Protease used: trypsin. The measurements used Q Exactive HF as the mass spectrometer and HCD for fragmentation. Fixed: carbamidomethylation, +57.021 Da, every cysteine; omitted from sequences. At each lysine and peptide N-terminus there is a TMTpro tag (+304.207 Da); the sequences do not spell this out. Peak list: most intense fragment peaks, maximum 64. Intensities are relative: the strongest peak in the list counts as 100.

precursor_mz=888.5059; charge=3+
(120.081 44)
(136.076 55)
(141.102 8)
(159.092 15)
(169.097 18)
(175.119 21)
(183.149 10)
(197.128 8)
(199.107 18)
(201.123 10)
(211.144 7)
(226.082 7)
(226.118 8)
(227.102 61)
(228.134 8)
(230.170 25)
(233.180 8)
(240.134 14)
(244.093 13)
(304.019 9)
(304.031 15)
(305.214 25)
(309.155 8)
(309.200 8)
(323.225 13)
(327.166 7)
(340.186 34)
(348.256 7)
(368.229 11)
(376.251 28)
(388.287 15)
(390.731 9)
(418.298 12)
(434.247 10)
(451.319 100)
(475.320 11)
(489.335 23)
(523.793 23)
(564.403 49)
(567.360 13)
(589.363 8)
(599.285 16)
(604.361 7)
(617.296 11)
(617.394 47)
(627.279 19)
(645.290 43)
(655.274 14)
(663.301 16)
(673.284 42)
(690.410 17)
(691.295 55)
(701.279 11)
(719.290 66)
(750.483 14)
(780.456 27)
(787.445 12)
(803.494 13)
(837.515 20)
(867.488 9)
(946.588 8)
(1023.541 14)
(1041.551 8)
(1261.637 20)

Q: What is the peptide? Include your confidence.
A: ALQYSSSYGIPELLSWLK (99%)

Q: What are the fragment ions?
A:
imm Y	136.08
imm W	159.09
whole tag	305.21
internal IPE	340.19
a1	348.26
b1	376.25
y1	451.32
b2	489.34
y2	564.40
b3	617.39
y3	750.48
b4	780.46
y4	837.52
b5	867.49
b7-H2O	1023.54
b7	1041.55
b9	1261.64